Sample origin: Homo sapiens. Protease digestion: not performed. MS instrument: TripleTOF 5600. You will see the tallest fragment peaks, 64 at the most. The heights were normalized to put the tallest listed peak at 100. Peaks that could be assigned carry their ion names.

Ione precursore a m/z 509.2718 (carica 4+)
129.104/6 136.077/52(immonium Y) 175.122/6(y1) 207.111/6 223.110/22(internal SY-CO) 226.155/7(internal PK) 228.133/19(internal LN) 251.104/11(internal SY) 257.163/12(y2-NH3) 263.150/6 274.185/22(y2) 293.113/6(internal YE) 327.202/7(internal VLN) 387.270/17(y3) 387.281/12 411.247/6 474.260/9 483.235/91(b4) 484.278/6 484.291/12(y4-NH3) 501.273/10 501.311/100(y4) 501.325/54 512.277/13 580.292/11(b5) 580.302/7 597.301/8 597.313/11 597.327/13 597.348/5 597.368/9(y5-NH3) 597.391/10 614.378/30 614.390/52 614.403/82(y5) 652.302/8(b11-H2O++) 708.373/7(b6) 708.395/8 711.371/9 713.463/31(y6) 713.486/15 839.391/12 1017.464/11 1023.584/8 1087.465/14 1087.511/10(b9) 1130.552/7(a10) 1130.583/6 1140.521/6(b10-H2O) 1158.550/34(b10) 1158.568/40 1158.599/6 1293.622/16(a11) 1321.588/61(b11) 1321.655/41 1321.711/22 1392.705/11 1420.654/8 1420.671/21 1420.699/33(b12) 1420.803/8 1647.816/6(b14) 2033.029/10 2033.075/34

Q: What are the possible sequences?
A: RPNDPKSYEAYVLNIVR, probability 99%